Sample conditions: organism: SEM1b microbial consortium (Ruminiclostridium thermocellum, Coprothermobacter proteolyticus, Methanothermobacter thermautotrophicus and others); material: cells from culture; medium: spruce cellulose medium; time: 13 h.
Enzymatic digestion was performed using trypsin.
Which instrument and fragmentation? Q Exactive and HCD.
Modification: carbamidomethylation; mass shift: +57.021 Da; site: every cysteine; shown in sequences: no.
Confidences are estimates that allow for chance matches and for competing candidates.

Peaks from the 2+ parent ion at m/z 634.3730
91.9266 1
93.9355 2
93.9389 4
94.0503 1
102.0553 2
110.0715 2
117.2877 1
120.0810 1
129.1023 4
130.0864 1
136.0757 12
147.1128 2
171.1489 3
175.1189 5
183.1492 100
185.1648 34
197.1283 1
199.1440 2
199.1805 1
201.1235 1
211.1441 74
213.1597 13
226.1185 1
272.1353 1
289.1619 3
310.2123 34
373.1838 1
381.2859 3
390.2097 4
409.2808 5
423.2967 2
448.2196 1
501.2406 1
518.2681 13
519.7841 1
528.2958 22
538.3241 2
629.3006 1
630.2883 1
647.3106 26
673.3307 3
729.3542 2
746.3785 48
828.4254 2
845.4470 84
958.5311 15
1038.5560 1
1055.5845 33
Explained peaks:
immonium E	102.0553
internal VV-CO	171.1489
y(1)	175.1189
internal PI-CO	183.1492
a(2)	185.1648
internal VP	197.1283
internal VV	199.1440
internal PI	211.1441
b(2)	213.1597
y(2)-NH3	272.1353
y(2)	289.1619
b(3)	310.2123
y(3)-NH3	373.1838
y(3)	390.2097
internal VPIV	409.2808
b(4)	423.2967
y(4)-NH3	501.2406
y(4)	518.2681
y(9)-NH3^2+	519.7841
y(9)^2+	528.2958
internal PIVVE	538.3241
y(5)-H2O	629.3006
y(5)-NH3	630.2883
y(5)	647.3106
y(6)-NH3	729.3542
y(6)	746.3785
y(7)-NH3	828.4254
y(7)	845.4470
y(8)	958.5311
y(9)-NH3	1038.5560
y(9)	1055.5845
Leading candidate: LVPIVVEQTNR
Certainty: confident
Modified residues: none
Molecular formula: C56H98N16O17
Theoretical neutral mass: 1266.7296 Da
Matched intensity: 93%
Bond coverage: 9 of 10
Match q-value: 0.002
Termini: one end was not made by the enzyme
Stretches of unproven order: L1-V2